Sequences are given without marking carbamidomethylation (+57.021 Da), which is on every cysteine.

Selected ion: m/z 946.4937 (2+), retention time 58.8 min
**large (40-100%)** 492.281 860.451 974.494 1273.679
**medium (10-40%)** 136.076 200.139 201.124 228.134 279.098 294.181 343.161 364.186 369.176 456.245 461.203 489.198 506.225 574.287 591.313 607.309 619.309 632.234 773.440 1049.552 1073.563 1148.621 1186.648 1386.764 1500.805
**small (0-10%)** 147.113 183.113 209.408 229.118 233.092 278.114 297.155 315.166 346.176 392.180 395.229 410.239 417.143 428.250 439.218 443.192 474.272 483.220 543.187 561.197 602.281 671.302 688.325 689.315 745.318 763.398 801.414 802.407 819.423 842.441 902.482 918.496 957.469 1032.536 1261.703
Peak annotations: 492.281 is y4, 860.451 is y8, 1273.679 is y12, 974.494 is y9, 1073.563 is y10, 343.161 is int N(deam)LN, 607.309 is y5, 591.313 is a5, 1186.648 is y11, 136.076 is imm. Y, 279.098 is b2, 489.198 is b4-17, 369.176 is int PGVD, 461.203 is int DPTF, 506.225 is b4, 1500.805 is y14, 1386.764 is y13, 619.309 is b5, 228.134 is int LN, 456.245 is int N(deam)LNI, 364.186 is a3, 294.181 is y2, 200.139 is int LN-28, 201.124 is int IS, 428.250 is int LNIS, 392.180 is b3, 183.113 is int IS-18, 474.272 is y4-18, 346.176 is int PTF, 602.281 is b5-17, 1032.536 is b9, 763.398 is y7, 957.469 is y9-17, 918.496 is b8, 801.414 is b7-18, 689.315 is b6-17, 297.155 is int NIS-18, 842.441 is y8-18, 688.325 is b6-18, 147.113 is y1, 395.229 is y3, 819.423 is b7, 229.118 is int N(deam)L, 315.166 is int NIS
Peptide call: YN(deam)LNISLVNPGVDPTFK
Chance of being right: 0.98
Not ruled out: none
Formula: C87H134N20O27 | Theoretical neutral mass: 1890.9727 Da | Explained intensity: 82% | Protein: Phosphoglucomutase (pgm, P74643) | Position in protein: 273-289 | Observed mass: 1890.973 Da | Order not shown by the fragments: Y1-N2, G11-V12

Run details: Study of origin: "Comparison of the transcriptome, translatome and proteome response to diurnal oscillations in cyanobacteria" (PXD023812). In terms of species, the sample is from Synechocystis sp. PCC 6803 substr. GT-I. Recorded for this sample: strain: PCC 6803 substrain GT-I; material: cells; medium: BG-11; setting: turbidostat photobioreactor, artificial day-night light regime, 7% CO2. Proteins were cut into peptides with trypsin. The instrument was Q Exactive HF, and the fragmentation method was HCD.